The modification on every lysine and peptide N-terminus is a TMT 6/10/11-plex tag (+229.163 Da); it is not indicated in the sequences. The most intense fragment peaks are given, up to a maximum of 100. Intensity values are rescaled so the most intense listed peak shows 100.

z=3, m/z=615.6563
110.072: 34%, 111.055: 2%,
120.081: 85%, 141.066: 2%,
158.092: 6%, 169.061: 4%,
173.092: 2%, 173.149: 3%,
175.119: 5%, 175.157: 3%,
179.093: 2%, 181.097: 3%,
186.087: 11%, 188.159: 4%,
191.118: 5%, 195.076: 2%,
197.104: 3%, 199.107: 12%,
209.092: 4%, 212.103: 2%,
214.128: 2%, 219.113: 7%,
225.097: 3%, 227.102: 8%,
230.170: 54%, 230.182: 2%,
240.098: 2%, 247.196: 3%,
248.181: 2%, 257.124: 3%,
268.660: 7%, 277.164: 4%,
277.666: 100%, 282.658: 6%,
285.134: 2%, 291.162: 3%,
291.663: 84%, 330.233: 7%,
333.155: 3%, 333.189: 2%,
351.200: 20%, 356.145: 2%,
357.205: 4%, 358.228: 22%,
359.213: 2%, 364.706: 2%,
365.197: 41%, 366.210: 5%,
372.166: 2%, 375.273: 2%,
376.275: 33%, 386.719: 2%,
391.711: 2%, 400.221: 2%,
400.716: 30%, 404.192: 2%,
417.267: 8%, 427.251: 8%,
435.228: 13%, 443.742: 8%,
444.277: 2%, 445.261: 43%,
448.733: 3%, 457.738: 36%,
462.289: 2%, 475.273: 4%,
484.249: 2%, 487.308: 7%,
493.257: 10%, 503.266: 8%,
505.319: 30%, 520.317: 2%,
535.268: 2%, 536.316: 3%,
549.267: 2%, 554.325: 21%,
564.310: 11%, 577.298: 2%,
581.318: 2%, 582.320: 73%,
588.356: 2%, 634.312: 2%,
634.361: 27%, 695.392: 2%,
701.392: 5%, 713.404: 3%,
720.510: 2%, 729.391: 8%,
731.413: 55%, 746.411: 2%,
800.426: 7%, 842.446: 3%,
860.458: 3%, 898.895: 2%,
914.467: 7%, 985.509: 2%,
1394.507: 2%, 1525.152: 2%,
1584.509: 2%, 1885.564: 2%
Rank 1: QSHFANAEPEQ[Deamidated]K (prob. 0.99)
Elemental formula: C75[13C]8H127N19[15N]2O26 | Calculated monoisotopic mass: 1843.9470 Da | Error: +0.0 ppm | Matched intensity: 77% | Source protein: Convicilin (cvc, Q9M3X6) | Position in protein: 583-594 | Species: Pisum sativum | Observed mass: 1843.947 Da | Order not fixed by the main ion series: none
Identified fragments:
- imm H, 110.072
- imm F, 120.081
- internal AN-CO, 158.092
- internal AN, 186.087
- internal FA-CO, 191.118
- internal SH-CO, 197.104
- internal EP-CO, 199.107
- internal EP-H2O, 209.092
- internal FA, 219.113
- internal SH, 225.097
- internal EP, 227.102
- tag ion, 230.170
- internal ANA, 257.124
- b3-H2O++, 282.658
- internal HF, 285.134
- b3++, 291.663
- a1+, 330.233
- internal FAN, 333.155
- internal EPE, 356.145
- y4-H2O++, 357.205
- b1+, 358.228
- b4++, 365.197
- y4++, 366.210
- internal SHF, 372.166
- y1+, 376.275
- b5-H2O++, 391.711
- b5++, 400.716
- internal FANA, 404.192
- a2+, 417.267
- b2-H2O+, 427.251
- b2+, 445.261
- b6-H2O++, 448.733
- b6++, 457.738
- b7-H2O++, 484.249
- y2-H2O+, 487.308
- b7++, 493.257
- y2+, 505.319
- b8-NH3++, 549.267
- a3+, 554.325
- b3-H2O+, 564.310
- b3+, 582.320
- y3+, 634.361
- a4+, 701.392
- y4-H2O+, 713.404
- b4+, 729.391
- y4+, 731.413
- b5+, 800.426
- y5-H2O+, 842.446
- y5+, 860.458
- b6+, 914.467
- b7+, 985.509

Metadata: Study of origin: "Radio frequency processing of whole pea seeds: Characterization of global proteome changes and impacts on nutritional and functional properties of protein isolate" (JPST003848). Sampled organism(s): Lathyrus oleraceus subsp. oleraceus. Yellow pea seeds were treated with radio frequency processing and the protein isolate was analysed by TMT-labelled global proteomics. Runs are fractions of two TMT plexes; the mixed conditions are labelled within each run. The protein sample was treated with trypsin for digestion. MS/MS on Q Exactive, fragmentation by HCD.